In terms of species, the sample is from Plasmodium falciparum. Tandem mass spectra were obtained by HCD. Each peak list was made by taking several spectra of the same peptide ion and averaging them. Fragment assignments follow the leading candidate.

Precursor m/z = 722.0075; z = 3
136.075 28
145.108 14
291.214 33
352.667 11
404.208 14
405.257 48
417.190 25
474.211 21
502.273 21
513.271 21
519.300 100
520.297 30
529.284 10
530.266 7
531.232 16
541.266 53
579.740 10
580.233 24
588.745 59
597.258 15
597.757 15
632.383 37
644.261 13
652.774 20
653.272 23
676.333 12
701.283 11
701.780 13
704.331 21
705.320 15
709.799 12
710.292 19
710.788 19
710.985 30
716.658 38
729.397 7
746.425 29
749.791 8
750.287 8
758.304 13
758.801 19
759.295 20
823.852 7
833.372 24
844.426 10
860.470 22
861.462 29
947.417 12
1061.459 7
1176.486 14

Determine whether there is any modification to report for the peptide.
Yes. Modification entry: an iTRAQ 4-plex tag on the N-terminus and an iTRAQ 4-plex tag on K15.

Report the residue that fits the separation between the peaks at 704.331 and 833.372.
The residue mass of glutamate (E) is 129.043, which matches the gap of 129.041.

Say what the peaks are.
519.300 is y3, 588.745 is b8²⁺, 541.266 is b3, 405.257 is y2, 632.383 is y4, 291.214 is y1, 520.297 is y3 isotope, 746.425 is y5, 136.075 is immonium Y, 417.190 is b5²⁺, 833.372 is b5, 580.233 is b8-NH3²⁺, 653.272 is b9²⁺ isotope, 860.470 is y6, 704.331 is b4, 474.211 is b6²⁺, 513.271 is a3, 502.273 is y3-NH3, 652.774 is b9²⁺, 759.295 is b11-NH3²⁺ 2nd isotope, 758.801 is b11-NH3²⁺ isotope, 710.788 is b10²⁺ 2nd isotope, 710.292 is b10²⁺ isotope, 531.232 is b7²⁺, 1176.486 is b8, 404.208 is b2, 145.108 is cleaved tag, 701.780 is b10-NH3²⁺ isotope, 758.304 is b11-NH3²⁺, 644.261 is b9-NH3²⁺, 947.417 is b6, 709.799 is b10²⁺, 676.333 is a4, 701.283 is b10-NH3²⁺, 352.667 is b4²⁺, 579.740 is b8-H2O²⁺, 729.397 is y5-NH3, 1061.459 is b7

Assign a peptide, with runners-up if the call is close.
[iTRAQ4plex]-MQHYENNDQNNINNK[iTRAQ4plex] [high]

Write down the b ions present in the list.
b2, b3, b4, b5, b6, b7, b8, b9 and b10.

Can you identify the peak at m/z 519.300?
The ion observed at m/z 519.300 is y3. It represents the last 3 residues (NNK), charge 1+.